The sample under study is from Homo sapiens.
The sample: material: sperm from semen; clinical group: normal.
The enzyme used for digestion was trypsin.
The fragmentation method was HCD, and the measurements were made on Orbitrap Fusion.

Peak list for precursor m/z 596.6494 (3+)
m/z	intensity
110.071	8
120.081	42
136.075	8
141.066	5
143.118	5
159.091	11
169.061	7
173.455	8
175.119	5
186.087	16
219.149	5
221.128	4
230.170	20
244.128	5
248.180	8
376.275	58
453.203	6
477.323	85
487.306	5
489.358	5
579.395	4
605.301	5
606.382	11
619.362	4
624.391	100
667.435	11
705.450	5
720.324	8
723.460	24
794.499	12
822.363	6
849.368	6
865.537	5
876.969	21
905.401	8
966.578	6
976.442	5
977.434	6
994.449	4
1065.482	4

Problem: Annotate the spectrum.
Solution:
y1 +K(tmt): 376.28
y2 +T: 477.32
y3 +F: 624.39
y4 +V: 723.46
y5 +A: 794.50
y6 +A: 865.54
y7 +T: 966.58
b2 +AN: 186.09
b8: 822.36
b10 +TA: 994.45
b11 +A: 1065.48
y3-H2O: 606.38
y4-H2O: 705.45
b2-NH3: 169.06
b9-H2O: 905.40
b10-H2O: 976.44
internal-TAA: 244.13
imm. F: 120.08
imm. Y: 136.08
cleaved tag: 230.17

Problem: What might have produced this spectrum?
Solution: ANSTDYGLTAAVFTK(tmt)
Est. probability: 99%

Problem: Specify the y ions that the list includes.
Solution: y1, y2, y3, y4, y5, y6 and y7.

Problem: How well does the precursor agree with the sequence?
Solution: The m/z calculates to 596.6507, so the error is -2.3 ppm.

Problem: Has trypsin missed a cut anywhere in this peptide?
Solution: No site was missed.